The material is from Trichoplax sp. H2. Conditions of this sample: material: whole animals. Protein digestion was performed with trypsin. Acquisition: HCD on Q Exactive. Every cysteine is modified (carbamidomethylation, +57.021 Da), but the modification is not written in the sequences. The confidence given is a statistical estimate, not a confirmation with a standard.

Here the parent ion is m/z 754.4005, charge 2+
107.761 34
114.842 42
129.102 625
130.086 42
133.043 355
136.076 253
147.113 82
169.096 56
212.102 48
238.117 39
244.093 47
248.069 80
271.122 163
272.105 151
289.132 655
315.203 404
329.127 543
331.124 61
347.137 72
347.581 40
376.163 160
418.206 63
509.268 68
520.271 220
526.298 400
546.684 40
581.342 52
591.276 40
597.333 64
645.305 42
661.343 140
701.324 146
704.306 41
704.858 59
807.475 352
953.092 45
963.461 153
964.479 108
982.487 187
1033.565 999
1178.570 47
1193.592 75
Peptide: VSCKPEPLAPNPAK - 99%
PTMs: only the fixed ones
Elemental formula: C66H110N18O20S
Theoretical neutral mass: 1506.7864 Da
Matched intensity: 79%
Bonds covered: 9 of 13
Observed mass: 1506.786 Da
Order taken from the database: P5-E6, P7-L8, P10-N11, P12-A13
Annotated peaks:
129.10  y1-H2O
130.09  y1-NH3
133.04  imm. C(cam)
147.11  y1
169.10  b2-H2O
212.10  internal PN
248.07  internal SC
289.13  internal CK
315.20  y3
329.13  b3-H2O
347.14  b3
376.16  internal SCK
509.27  y5-NH3
526.30  y5
581.34  y11²⁺
597.33  y6
661.34  y12²⁺
701.32  b6
704.86  y13²⁺
807.48  y8
964.48  b9-H2O
982.49  b9
1033.57  y10
1193.59  b11